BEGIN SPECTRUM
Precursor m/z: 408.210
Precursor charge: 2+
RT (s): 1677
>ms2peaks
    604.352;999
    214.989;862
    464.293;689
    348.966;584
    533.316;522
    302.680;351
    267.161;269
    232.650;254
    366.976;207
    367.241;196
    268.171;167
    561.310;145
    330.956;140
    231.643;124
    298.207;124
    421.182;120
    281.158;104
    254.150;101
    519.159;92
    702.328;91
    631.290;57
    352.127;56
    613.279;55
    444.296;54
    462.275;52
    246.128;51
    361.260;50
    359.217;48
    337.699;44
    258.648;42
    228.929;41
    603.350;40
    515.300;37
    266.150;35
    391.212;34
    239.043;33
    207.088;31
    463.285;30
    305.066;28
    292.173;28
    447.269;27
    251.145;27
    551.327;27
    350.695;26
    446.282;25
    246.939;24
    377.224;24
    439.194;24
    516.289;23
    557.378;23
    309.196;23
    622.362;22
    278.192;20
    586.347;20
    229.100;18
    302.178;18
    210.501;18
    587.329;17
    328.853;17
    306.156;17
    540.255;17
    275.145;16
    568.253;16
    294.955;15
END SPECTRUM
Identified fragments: 268.171 y2 +SR[Label:13C(6)] | 367.241 y3 +V | 464.293 y4 +P | 232.650 y4++ | 631.290 y5 +S[Phospho] | 702.328 y6 +A | 352.127 b3 +IAS[Phospho] | 251.145 y2-NH3 | 446.282 y4-H2O | 447.269 y4-NH3 | 533.316 y5-H3PO4 | 613.279 y5-H2O | 267.161 y5-H3PO4++ | 604.352 y6-H3PO4 | 302.680 y6-H3PO4++ | 254.150 b3-H3PO4 | 359.217 p-H3PO4++ | 239.043 int. AS[Phospho]
Peptide: IAS[Phospho]PVSR[Label:13C(6)], probability 99%
Theoretical neutral mass: 814.4045 Da
Explained intensity: 53%
Bonds covered: 5 of 6
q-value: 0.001
Species: Homo sapiens
Measured neutral mass: 814.405 Da

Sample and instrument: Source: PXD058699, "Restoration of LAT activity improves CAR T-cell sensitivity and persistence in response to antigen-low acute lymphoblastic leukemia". The biological material was derived from Homo sapiens. Recorded for this sample: strain: Jurkat (CD22BBz CAR clone) co-incubated with NALM6; material: cells; time: 15 min co-incubation; extract: phosphopeptides (TiO2 and Fe-NTA enrichment); fraction: high pH fraction 11. Enzymatic digestion was performed using trypsin. The peptide ions were fragmented by HCD; the mass spectrometer was Q Exactive HF-X.